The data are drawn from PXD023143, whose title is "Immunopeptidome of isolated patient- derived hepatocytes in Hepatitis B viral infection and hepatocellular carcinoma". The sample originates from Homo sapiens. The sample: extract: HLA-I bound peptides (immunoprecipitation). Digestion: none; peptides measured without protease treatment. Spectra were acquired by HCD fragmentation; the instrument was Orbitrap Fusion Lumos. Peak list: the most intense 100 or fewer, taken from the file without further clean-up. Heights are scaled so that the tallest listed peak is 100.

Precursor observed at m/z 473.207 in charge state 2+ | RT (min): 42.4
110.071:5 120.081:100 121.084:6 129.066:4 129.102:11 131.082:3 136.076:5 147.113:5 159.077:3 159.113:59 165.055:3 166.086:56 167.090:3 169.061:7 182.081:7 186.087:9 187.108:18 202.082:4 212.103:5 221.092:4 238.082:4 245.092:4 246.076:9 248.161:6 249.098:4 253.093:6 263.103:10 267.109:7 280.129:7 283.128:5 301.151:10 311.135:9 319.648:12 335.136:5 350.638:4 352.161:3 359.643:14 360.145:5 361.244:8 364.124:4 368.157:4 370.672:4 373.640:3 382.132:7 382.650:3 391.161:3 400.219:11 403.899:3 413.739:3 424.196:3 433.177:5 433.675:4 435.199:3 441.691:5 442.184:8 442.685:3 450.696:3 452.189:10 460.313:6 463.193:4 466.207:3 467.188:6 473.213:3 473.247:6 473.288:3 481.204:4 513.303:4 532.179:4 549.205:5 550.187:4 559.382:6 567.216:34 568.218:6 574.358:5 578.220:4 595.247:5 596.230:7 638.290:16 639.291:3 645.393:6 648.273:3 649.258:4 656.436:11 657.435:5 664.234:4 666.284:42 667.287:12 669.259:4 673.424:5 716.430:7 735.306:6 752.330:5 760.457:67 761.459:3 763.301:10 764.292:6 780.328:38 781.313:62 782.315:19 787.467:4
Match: GQEHDVNF, 99%
Modified residues: none
Molecular formula: C40H56N12O15
Monoisotopic mass: 944.3988 Da
Bonds covered: 5 of 7
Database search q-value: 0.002
Protein match: Carbamoyl-phosphate synthase [ammonia], mitochondrial (CPS1, P31327)
Location: 964-971
Measured neutral mass: 944.399 Da
Residues the ladder does not order: G1-Q2, E3-H4
Annotation:
ion	m/z
H immonium	110.07
F immonium	120.08
F immonium M+1	121.08
y1	166.09
y1 M+1	167.09
b2-17	169.06
b2	186.09
y2-17	263.10
y2	280.13
internal-HDV	352.16
a4	424.20
b4	452.19
internal-HDVN	466.21
internal-EHDV	481.20
b5-18	549.21
b5-17	550.19
b5	567.22
b5 M+1	568.22
a6	638.29
a6 M+1	639.29
b6-18	648.27
b6-17	649.26
b6	666.28
b6 M+1	667.29
a7	752.33
b7-17	763.30
b7	780.33
Likely co-fragmented peptide: SVSNVVITK (2+), giving y1 147.11, b2 187.11, y2 248.16, y3 361.24, y4 460.31, y5 559.38, y6 673.42, y7 760.46